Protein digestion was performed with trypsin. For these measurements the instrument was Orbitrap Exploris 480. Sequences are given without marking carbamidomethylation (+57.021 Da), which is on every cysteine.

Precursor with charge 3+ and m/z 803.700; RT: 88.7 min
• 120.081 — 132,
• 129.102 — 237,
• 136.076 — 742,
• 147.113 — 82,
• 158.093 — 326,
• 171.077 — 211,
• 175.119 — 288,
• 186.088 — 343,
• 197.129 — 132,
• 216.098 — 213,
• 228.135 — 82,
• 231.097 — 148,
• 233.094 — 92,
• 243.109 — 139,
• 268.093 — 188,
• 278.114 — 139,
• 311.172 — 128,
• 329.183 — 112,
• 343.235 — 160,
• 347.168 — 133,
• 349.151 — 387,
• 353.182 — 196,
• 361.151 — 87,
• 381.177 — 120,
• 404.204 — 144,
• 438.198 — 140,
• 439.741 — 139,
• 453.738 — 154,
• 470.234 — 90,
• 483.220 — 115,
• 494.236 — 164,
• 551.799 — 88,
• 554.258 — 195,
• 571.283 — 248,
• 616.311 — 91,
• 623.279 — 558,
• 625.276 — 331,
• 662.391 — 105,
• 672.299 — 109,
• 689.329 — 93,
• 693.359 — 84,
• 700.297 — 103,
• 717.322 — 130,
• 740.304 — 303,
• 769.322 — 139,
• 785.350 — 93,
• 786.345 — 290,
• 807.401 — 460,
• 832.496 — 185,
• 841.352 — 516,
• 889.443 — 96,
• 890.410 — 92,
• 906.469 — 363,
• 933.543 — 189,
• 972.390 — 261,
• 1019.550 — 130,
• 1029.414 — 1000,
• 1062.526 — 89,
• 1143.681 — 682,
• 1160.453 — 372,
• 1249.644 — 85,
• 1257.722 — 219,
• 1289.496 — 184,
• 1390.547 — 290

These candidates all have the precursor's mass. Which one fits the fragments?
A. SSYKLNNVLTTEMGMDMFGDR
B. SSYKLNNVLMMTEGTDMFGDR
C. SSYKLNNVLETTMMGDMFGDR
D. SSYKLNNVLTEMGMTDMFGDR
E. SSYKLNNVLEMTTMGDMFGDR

Select D (SSYKLNNVLTEMGMTDMFGDR). How many b and y ions match? 13 for A, 13 for B, 14 for C, 18 for D and 13 for E.

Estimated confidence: confident
Fragment assignments:
- 120.08: imm(F)
- 136.08: imm(Y)
- 158.09: y1-NH3+
- 175.12: y1+
- 228.14: int. LN
- 231.10: int. TE
- 233.09: int. MT
- 347.17: y3+
- 404.20: b7++
- 453.74: b8++
- 494.24: y4+
- 551.80: b10-H2O++
- 625.28: y5+
- 693.36: b6+
- 740.30: y6+
- 807.40: b7+
- 841.35: y7+
- 889.44: b8-NH3+
- 906.47: b8+
- 972.39: y8+
- 1019.55: b9+
- 1029.41: y9+
- 1160.45: y10+
- 1249.64: b11+
- 1289.50: y11+
- 1390.55: y12+